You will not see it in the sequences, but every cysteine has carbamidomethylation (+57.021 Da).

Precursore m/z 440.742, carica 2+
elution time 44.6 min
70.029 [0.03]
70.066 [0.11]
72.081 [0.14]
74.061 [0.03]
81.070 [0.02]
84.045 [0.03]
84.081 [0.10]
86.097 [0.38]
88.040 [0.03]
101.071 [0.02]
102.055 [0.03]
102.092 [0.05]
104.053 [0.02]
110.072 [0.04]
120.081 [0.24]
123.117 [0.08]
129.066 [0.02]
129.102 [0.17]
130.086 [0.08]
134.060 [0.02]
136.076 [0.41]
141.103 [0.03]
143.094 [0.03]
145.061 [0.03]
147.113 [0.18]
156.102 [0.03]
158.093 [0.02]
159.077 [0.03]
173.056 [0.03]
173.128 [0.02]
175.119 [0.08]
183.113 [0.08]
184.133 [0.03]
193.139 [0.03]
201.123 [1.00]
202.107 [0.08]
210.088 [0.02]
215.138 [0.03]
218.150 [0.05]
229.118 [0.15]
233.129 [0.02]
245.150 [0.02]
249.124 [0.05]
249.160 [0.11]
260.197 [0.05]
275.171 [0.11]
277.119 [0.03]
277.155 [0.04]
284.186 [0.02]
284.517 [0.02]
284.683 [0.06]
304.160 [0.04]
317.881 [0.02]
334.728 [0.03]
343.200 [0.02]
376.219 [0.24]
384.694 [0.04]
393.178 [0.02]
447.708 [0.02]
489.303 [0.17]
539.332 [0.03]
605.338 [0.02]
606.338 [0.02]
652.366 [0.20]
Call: DLYITGAK
Estimated confidence: 0.99
Modifications: none | Elemental formula: C40H65N9O13 | Monoisotopic mass: 879.4702 Da | Share of listed intensity explained: 66% | Cleavages seen: 6 of 7 | Precursor neutral mass: 879.469 Da | Residues whose order the peaks leave open: D1-L2
Identified fragments: 201.123 a2; 136.076 immonium Y; 86.097 immonium L/I; 376.219 y4; 652.366 y6; 147.113 y1; 129.102 y1-H2O; 489.303 y5; 229.118 b2; 249.160 int LY-CO; 275.171 y3; 84.081 immonium K-NH3; 130.086 y1-NH3; 218.150 y2; 277.155 int LY; 88.040 a1; 159.077 int TG; 74.061 immonium T; 215.138 int IT; 343.200 int ITGA; 101.071 int GA-CO; 129.066 int GA

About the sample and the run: The biological material was derived from Ectocarpus siliculosus. Sample details: strain: Ec32; material: histones from isolated nuclei; extract: acid-extracted histones, SDS-PAGE gel band, protease digest. Proteins were digested with trypsin. Note that the data were acquired on Q Exactive HF-X with HCD fragmentation.